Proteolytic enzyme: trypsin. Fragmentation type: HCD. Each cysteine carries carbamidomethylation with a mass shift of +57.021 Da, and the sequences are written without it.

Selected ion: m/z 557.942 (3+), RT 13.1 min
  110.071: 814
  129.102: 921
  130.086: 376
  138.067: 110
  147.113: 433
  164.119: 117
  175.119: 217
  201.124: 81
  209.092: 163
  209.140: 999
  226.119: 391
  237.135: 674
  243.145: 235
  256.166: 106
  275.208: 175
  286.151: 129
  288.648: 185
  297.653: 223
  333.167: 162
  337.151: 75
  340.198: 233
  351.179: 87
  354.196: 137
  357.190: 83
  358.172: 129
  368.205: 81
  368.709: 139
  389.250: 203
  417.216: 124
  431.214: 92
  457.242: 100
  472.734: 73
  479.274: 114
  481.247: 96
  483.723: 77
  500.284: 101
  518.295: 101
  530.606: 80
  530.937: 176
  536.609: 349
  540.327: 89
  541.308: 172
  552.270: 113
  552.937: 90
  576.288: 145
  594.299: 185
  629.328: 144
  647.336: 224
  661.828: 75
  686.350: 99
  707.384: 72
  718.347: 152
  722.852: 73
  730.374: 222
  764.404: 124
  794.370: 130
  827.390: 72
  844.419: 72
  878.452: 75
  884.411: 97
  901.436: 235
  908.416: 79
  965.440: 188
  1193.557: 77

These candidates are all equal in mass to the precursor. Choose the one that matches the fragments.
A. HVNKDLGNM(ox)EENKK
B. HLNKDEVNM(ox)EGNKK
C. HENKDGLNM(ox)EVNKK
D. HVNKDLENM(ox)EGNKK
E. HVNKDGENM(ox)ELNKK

HVNKDLGNM(ox)EENKK, labeled A. b and y ion matches: 19 for A, 3 for B, 7 for C, 13 for D and 10 for E.

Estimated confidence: 99%
Assigned peaks: [(110.07, "H immonium"), (129.10, "y1-H2O"), (130.09, "y1-NH3"), (147.11, "y1"), (209.14, "a2"), (237.14, "b2"), (243.15, "int NK"), (275.21, "y2"), (288.65, "b5-H2O++"), (297.65, "b5++"), (333.17, "b3-H2O"), (351.18, "b3"), (354.20, "b6++"), (358.17, "int NKD"), (389.25, "y3"), (431.21, "b8-NH3++"), (457.24, "int VNKD"), (479.27, "b4"), (500.28, "y4-H2O"), (518.30, "y4"), (536.61, "precursor-CH4SO+++"), (552.27, "precursor-NH3+++"), (576.29, "b5-H2O"), (594.30, "b5"), (629.33, "y5-H2O"), (647.34, "y5"), (686.35, "y12-CH4SO++"), (707.38, "b6"), (718.35, "y12++"), (730.37, "y6-CH4SO"), (764.40, "b7"), (794.37, "y6"), (844.42, "y7-CH4SO"), (878.45, "b8"), (901.44, "y8-CH4SO"), (908.42, "y7"), (965.44, "y8"), (1193.56, "y10")]